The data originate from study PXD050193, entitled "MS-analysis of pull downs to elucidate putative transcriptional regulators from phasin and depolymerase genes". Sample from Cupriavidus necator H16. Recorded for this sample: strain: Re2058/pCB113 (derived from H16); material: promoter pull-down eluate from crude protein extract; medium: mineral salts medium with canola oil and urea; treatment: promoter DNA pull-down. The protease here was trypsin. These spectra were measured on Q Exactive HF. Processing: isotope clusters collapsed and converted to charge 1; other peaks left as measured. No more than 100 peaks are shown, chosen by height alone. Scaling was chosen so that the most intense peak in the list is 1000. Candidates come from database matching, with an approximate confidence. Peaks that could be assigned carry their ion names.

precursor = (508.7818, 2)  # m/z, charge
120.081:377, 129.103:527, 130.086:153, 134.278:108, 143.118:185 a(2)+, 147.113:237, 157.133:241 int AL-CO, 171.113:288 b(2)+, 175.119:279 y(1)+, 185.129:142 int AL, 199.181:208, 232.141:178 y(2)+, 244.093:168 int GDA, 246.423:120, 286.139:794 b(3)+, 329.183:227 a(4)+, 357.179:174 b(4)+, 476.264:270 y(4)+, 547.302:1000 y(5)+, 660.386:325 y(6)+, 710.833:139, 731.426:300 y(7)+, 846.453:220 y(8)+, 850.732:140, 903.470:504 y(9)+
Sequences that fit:
1. LGDALAMLGR [99%]
Molecular formula: C43H77N13O13S
Calculated mass: 1015.5485 Da
Mass error: +0.6 ppm
Intensity explained: 72%
Bonds covered: 8 of 9
Taxon: Cupriavidus necator
Measured neutral mass: 1015.549 Da
Order taken from the database: M7-L8